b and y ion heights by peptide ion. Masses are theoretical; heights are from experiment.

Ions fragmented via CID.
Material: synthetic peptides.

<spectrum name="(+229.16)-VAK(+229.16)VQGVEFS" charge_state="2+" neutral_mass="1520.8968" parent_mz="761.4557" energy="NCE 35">
<peaks>
<peak mz="329.239" intensity="0.04" assignment="b1"/>
<peak mz="400.276" intensity="0.02" assignment="b2"/>
<peak mz="492.834" intensity="0.19" assignment="b5 2+"/>
<peak mz="521.345" intensity="0.22" assignment="b6 2+"/>
<peak mz="570.879" intensity="0.35" assignment="b7 2+"/>
<peak mz="635.400" intensity="1.00" assignment="b8 2+"/>
<peak mz="666.309" intensity="0.01" assignment="y6"/>
<peak mz="708.934" intensity="0.39" assignment="b9 2+"/>
<peak mz="856.602" intensity="0.06" assignment="b4"/>
<peak mz="984.661" intensity="0.05" assignment="b5"/>
<peak mz="1041.682" intensity="0.02" assignment="b6"/>
<peak mz="1122.636" intensity="0.02" assignment="y8"/>
<peak mz="1140.750" intensity="0.03" assignment="b7"/>
<peak mz="1193.673" intensity="0.08" assignment="y9"/>
<peak mz="1269.793" intensity="0.01" assignment="b8"/>
</peaks>
</spectrum>

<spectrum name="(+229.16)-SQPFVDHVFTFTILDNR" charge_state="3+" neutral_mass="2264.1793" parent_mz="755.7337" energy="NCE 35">
<peaks>
<peak mz="289.162" intensity="0.23" assignment="y2"/>
<peak mz="366.206" intensity="0.02" assignment="y6 2+"/>
<peak mz="404.189" intensity="0.04" assignment="y3"/>
<peak mz="445.261" intensity="0.07" assignment="b2"/>
<peak mz="490.264" intensity="0.01" assignment="y8 2+"/>
<peak mz="517.273" intensity="0.14" assignment="y4"/>
<peak mz="520.772" intensity="1.00" assignment="b7 2+"/>
<peak mz="542.314" intensity="0.02" assignment="b3"/>
<peak mz="563.798" intensity="0.02" assignment="y9 2+"/>
<peak mz="570.306" intensity="0.53" assignment="b8 2+"/>
<peak mz="613.332" intensity="0.02" assignment="y10 2+"/>
<peak mz="630.357" intensity="0.11" assignment="y5"/>
<peak mz="643.840" intensity="0.26" assignment="b9 2+"/>
<peak mz="681.862" intensity="0.27" assignment="y11 2+"/>
<peak mz="689.382" intensity="0.07" assignment="b4"/>
<peak mz="694.364" intensity="0.14" assignment="b10 2+"/>
<peak mz="731.405" intensity="0.23" assignment="y6"/>
<peak mz="739.375" intensity="0.16" assignment="y12 2+"/>
<peak mz="767.898" intensity="0.05" assignment="b11 2+"/>
<peak mz="788.450" intensity="0.15" assignment="b5"/>
<peak mz="818.422" intensity="0.10" assignment="b12 2+"/>
<peak mz="862.444" intensity="0.02" assignment="y14 2+"/>
<peak mz="874.964" intensity="0.08" assignment="b13 2+"/>
<peak mz="878.473" intensity="0.24" assignment="y7"/>
<peak mz="903.477" intensity="0.48" assignment="b6"/>
<peak mz="910.970" intensity="0.02" assignment="y15 2+"/>
<peak mz="931.506" intensity="0.08" assignment="b14 2+"/>
<peak mz="979.521" intensity="0.40" assignment="y8"/>
<peak mz="989.020" intensity="0.28" assignment="b15 2+"/>
<peak mz="1040.536" intensity="0.06" assignment="b7"/>
<peak mz="1046.041" intensity="0.06" assignment="b16 2+"/>
<peak mz="1126.589" intensity="0.86" assignment="y9"/>
<peak mz="1139.605" intensity="0.03" assignment="b8"/>
<peak mz="1225.658" intensity="0.13" assignment="y10"/>
<peak mz="1362.716" intensity="0.02" assignment="y11"/>
<peak mz="1477.743" intensity="0.01" assignment="y12"/>
</peaks>
</spectrum>

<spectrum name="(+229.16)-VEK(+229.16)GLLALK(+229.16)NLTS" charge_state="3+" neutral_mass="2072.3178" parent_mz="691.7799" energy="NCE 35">
<peaks>
<peak mz="329.239" intensity="0.03" assignment="b1"/>
<peak mz="408.273" intensity="0.03" assignment="b3 2+"/>
<peak mz="436.784" intensity="0.07" assignment="b4 2+"/>
<peak mz="458.281" intensity="0.04" assignment="b2"/>
<peak mz="493.326" intensity="0.30" assignment="b5 2+"/>
<peak mz="549.868" intensity="0.22" assignment="b6 2+"/>
<peak mz="585.387" intensity="1.00" assignment="b7 2+"/>
<peak mz="641.929" intensity="0.41" assignment="b8 2+"/>
<peak mz="791.482" intensity="0.12" assignment="y5"/>
<peak mz="808.529" intensity="0.09" assignment="y11 2+"/>
<peak mz="820.558" intensity="0.08" assignment="b9 2+"/>
<peak mz="872.561" intensity="0.07" assignment="b4"/>
<peak mz="877.579" intensity="0.03" assignment="b10 2+"/>
<peak mz="904.567" intensity="0.09" assignment="y6"/>
<peak mz="934.121" intensity="0.02" assignment="b11 2+"/>
<peak mz="975.604" intensity="0.12" assignment="y7"/>
<peak mz="985.645" intensity="0.02" assignment="b5"/>
<peak mz="1088.688" intensity="0.06" assignment="y8"/>
<peak mz="1098.729" intensity="0.02" assignment="b6"/>
<peak mz="1169.766" intensity="0.02" assignment="b7"/>
<peak mz="1258.793" intensity="0.02" assignment="y10"/>
</peaks>
</spectrum>

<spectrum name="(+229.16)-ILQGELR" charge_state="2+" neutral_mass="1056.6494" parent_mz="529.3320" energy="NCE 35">
<peaks>
<peak mz="175.119" intensity="0.08" assignment="y1"/>
<peak mz="288.203" intensity="0.79" assignment="y2"/>
<peak mz="343.254" intensity="0.11" assignment="b1"/>
<peak mz="456.338" intensity="0.08" assignment="b2"/>
<peak mz="474.267" intensity="0.03" assignment="y4"/>
<peak mz="584.397" intensity="0.11" assignment="b3"/>
<peak mz="602.326" intensity="0.05" assignment="y5"/>
<peak mz="641.418" intensity="0.05" assignment="b4"/>
<peak mz="715.410" intensity="0.18" assignment="y6"/>
<peak mz="770.461" intensity="1.00" assignment="b5"/>
<peak mz="883.545" intensity="0.12" assignment="b6"/>
</peaks>
</spectrum>

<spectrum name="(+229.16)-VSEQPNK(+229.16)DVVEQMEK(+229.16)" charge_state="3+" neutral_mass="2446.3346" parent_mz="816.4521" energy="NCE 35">
<peaks>
<peak mz="329.239" intensity="0.11" assignment="b1"/>
<peak mz="376.276" intensity="0.25" assignment="y1"/>
<peak mz="416.271" intensity="0.09" assignment="b2"/>
<peak mz="447.234" intensity="0.01" assignment="y5 2+"/>
<peak mz="505.318" intensity="0.14" assignment="y2"/>
<peak mz="545.313" intensity="0.21" assignment="b3"/>
<peak mz="546.302" intensity="0.07" assignment="y7 2+"/>
<peak mz="621.366" intensity="0.10" assignment="b7 2+"/>
<peak mz="636.359" intensity="0.17" assignment="y3"/>
<peak mz="673.372" intensity="0.27" assignment="b4"/>
<peak mz="678.880" intensity="1.00" assignment="b8 2+"/>
<peak mz="728.414" intensity="0.30" assignment="b9 2+"/>
<peak mz="764.417" intensity="0.41" assignment="y4"/>
<peak mz="770.425" intensity="0.02" assignment="b5"/>
<peak mz="777.948" intensity="0.33" assignment="b10 2+"/>
<peak mz="782.444" intensity="0.12" assignment="y9 2+"/>
<peak mz="839.466" intensity="0.02" assignment="y10 2+"/>
<peak mz="842.470" intensity="0.25" assignment="b11 2+"/>
<peak mz="884.468" intensity="0.04" assignment="b6"/>
<peak mz="887.992" intensity="0.51" assignment="y11 2+"/>
<peak mz="893.460" intensity="0.30" assignment="y5"/>
<peak mz="906.499" intensity="0.15" assignment="b12 2+"/>
<peak mz="952.022" intensity="0.13" assignment="y12 2+"/>
<peak mz="972.019" intensity="0.15" assignment="b13 2+"/>
<peak mz="992.528" intensity="0.24" assignment="y6"/>
<peak mz="1016.543" intensity="0.11" assignment="y13 2+"/>
<peak mz="1036.540" intensity="0.26" assignment="b14 2+"/>
<peak mz="1060.059" intensity="0.52" assignment="y14 2+"/>
<peak mz="1091.597" intensity="0.38" assignment="y7"/>
<peak mz="1206.624" intensity="0.08" assignment="y8"/>
<peak mz="1241.725" intensity="0.01" assignment="b7"/>
<peak mz="1356.752" intensity="0.03" assignment="b8"/>
<peak mz="1455.821" intensity="0.01" assignment="b9"/>
<peak mz="1554.889" intensity="0.01" assignment="b10"/>
<peak mz="1683.932" intensity="0.01" assignment="b11"/>
</peaks>
</spectrum>

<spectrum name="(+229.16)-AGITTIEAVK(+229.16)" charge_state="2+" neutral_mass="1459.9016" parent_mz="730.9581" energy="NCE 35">
<peaks>
<peak mz="301.207" intensity="0.23" assignment="b1"/>
<peak mz="358.229" intensity="0.36" assignment="b2"/>
<peak mz="376.276" intensity="0.74" assignment="y1"/>
<peak mz="471.313" intensity="0.64" assignment="b3"/>
<peak mz="475.344" intensity="0.36" assignment="y2"/>
<peak mz="546.381" intensity="0.79" assignment="y3"/>
<peak mz="572.361" intensity="0.35" assignment="b4"/>
<peak mz="673.408" intensity="0.42" assignment="b5"/>
<peak mz="675.424" intensity="0.73" assignment="y4"/>
<peak mz="786.492" intensity="0.39" assignment="b6"/>
<peak mz="788.508" intensity="0.37" assignment="y5"/>
<peak mz="889.556" intensity="0.43" assignment="y6"/>
<peak mz="915.535" intensity="0.77" assignment="b7"/>
<peak mz="986.572" intensity="0.52" assignment="b8"/>
<peak mz="990.603" intensity="1.00" assignment="y7"/>
<peak mz="1085.640" intensity="0.52" assignment="b9"/>
<peak mz="1103.687" intensity="0.16" assignment="y8"/>
<peak mz="1160.709" intensity="0.42" assignment="y9"/>
</peaks>
</spectrum>

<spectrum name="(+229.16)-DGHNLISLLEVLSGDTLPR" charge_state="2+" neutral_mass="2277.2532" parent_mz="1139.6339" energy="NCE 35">
<peaks>
<peak mz="345.197" intensity="0.11" assignment="b1"/>
<peak mz="402.219" intensity="0.08" assignment="b2"/>
<peak mz="486.303" intensity="0.58" assignment="y4"/>
<peak mz="539.278" intensity="0.13" assignment="b3"/>
<peak mz="596.848" intensity="0.05" assignment="b9 2+"/>
<peak mz="601.330" intensity="0.05" assignment="y5"/>
<peak mz="653.320" intensity="0.32" assignment="b4"/>
<peak mz="658.352" intensity="0.11" assignment="y6"/>
<peak mz="661.369" intensity="0.11" assignment="b10 2+"/>
<peak mz="710.904" intensity="0.29" assignment="b11 2+"/>
<peak mz="745.384" intensity="0.24" assignment="y7"/>
<peak mz="766.405" intensity="0.47" assignment="b5"/>
<peak mz="767.446" intensity="0.13" assignment="b12 2+"/>
<peak mz="813.477" intensity="0.03" assignment="y15 2+"/>
<peak mz="858.468" intensity="0.29" assignment="y8"/>
<peak mz="879.489" intensity="0.58" assignment="b6"/>
<peak mz="896.986" intensity="0.03" assignment="b15 2+"/>
<peak mz="939.028" intensity="0.11" assignment="y17 2+"/>
<peak mz="947.510" intensity="0.05" assignment="b16 2+"/>
<peak mz="957.536" intensity="0.39" assignment="y9"/>
<peak mz="966.521" intensity="0.13" assignment="b7"/>
<peak mz="967.539" intensity="0.13" assignment="y18 2+"/>
<peak mz="1004.052" intensity="0.11" assignment="b17 2+"/>
<peak mz="1052.578" intensity="0.13" assignment="b18 2+"/>
<peak mz="1079.605" intensity="0.24" assignment="b8"/>
<peak mz="1086.579" intensity="0.42" assignment="y10"/>
<peak mz="1192.689" intensity="0.29" assignment="b9"/>
<peak mz="1199.663" intensity="0.39" assignment="y11"/>
<peak mz="1312.747" intensity="0.24" assignment="y12"/>
<peak mz="1321.731" intensity="0.37" assignment="b10"/>
<peak mz="1399.779" intensity="1.00" assignment="y13"/>
<peak mz="1420.800" intensity="0.71" assignment="b11"/>
<peak mz="1512.863" intensity="0.50" assignment="y14"/>
<peak mz="1533.884" intensity="0.16" assignment="b12"/>
<peak mz="1620.916" intensity="0.05" assignment="b13"/>
<peak mz="1625.947" intensity="0.24" assignment="y15"/>
<peak mz="1739.990" intensity="0.24" assignment="y16"/>
<peak mz="1792.964" intensity="0.47" assignment="b15"/>
<peak mz="1877.049" intensity="0.05" assignment="y17"/>
<peak mz="1934.071" intensity="0.18" assignment="y18"/>
</peaks>
</spectrum>

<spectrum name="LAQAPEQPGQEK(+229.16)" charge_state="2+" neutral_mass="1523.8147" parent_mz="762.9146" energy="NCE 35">
<peaks>
<peak mz="313.187" intensity="0.08" assignment="b3"/>
<peak mz="376.276" intensity="0.07" assignment="y1"/>
<peak mz="384.224" intensity="0.13" assignment="b4"/>
<peak mz="458.258" intensity="0.02" assignment="y6 2+"/>
<peak mz="505.318" intensity="0.06" assignment="y2"/>
<peak mz="571.306" intensity="0.46" assignment="y8 2+"/>
<peak mz="606.825" intensity="0.36" assignment="y9 2+"/>
<peak mz="610.320" intensity="0.05" assignment="b6"/>
<peak mz="633.377" intensity="0.02" assignment="y3"/>
<peak mz="670.854" intensity="0.17" assignment="y10 2+"/>
<peak mz="690.398" intensity="0.04" assignment="y4"/>
<peak mz="706.373" intensity="0.02" assignment="y11 2+"/>
<peak mz="738.378" intensity="0.29" assignment="b7"/>
<peak mz="787.451" intensity="1.00" assignment="y5"/>
<peak mz="915.510" intensity="0.10" assignment="y6"/>
<peak mz="1020.511" intensity="0.03" assignment="b10"/>
<peak mz="1044.552" intensity="0.03" assignment="y7"/>
<peak mz="1141.605" intensity="0.75" assignment="y8"/>
<peak mz="1149.553" intensity="0.04" assignment="b11"/>
<peak mz="1212.642" intensity="0.08" assignment="y9"/>
</peaks>
</spectrum>

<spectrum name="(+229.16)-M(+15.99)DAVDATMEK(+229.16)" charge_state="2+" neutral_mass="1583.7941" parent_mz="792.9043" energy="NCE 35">
<peaks>
<peak mz="376.276" intensity="0.87" assignment="y1"/>
<peak mz="377.206" intensity="0.18" assignment="b1"/>
<peak mz="404.725" intensity="0.07" assignment="y5 2+"/>
<peak mz="492.233" intensity="0.25" assignment="b2"/>
<peak mz="505.318" intensity="0.34" assignment="y2"/>
<peak mz="547.292" intensity="0.57" assignment="y8 2+"/>
<peak mz="563.270" intensity="0.12" assignment="b3"/>
<peak mz="604.805" intensity="0.01" assignment="y9 2+"/>
<peak mz="636.359" intensity="0.15" assignment="y3"/>
<peak mz="662.338" intensity="0.11" assignment="b4"/>
<peak mz="737.406" intensity="0.15" assignment="y4"/>
<peak mz="777.365" intensity="0.55" assignment="b5"/>
<peak mz="808.444" intensity="1.00" assignment="y5"/>
<peak mz="848.402" intensity="0.07" assignment="b6"/>
<peak mz="923.471" intensity="0.28" assignment="y6"/>
<peak mz="949.450" intensity="0.05" assignment="b7"/>
<peak mz="1022.539" intensity="0.12" assignment="y7"/>
<peak mz="1080.490" intensity="0.12" assignment="b8"/>
<peak mz="1093.576" intensity="0.54" assignment="y8"/>
<peak mz="1208.603" intensity="0.23" assignment="y9"/>
<peak mz="1209.533" intensity="0.48" assignment="b9"/>
</peaks>
</spectrum>

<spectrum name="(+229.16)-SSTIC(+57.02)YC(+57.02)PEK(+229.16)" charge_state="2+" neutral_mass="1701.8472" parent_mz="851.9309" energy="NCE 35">
<peaks>
<peak mz="317.202" intensity="0.10" assignment="b1"/>
<peak mz="376.276" intensity="0.45" assignment="y1"/>
<peak mz="404.234" intensity="0.15" assignment="b2"/>
<peak mz="505.318" intensity="0.34" assignment="y2"/>
<peak mz="602.371" intensity="1.00" assignment="y3"/>
<peak mz="618.366" intensity="0.39" assignment="b4"/>
<peak mz="650.317" intensity="0.02" assignment="y8 2+"/>
<peak mz="762.402" intensity="0.47" assignment="y4"/>
<peak mz="778.397" intensity="0.26" assignment="b5"/>
<peak mz="925.465" intensity="0.30" assignment="y5"/>
<peak mz="941.460" intensity="0.29" assignment="b6"/>
<peak mz="1085.496" intensity="0.76" assignment="y6"/>
<peak mz="1101.491" intensity="0.54" assignment="b7"/>
<peak mz="1198.580" intensity="0.16" assignment="y7"/>
<peak mz="1299.627" intensity="0.15" assignment="y8"/>
<peak mz="1327.586" intensity="0.23" assignment="b9"/>
<peak mz="1386.660" intensity="0.17" assignment="y9"/>
</peaks>
</spectrum>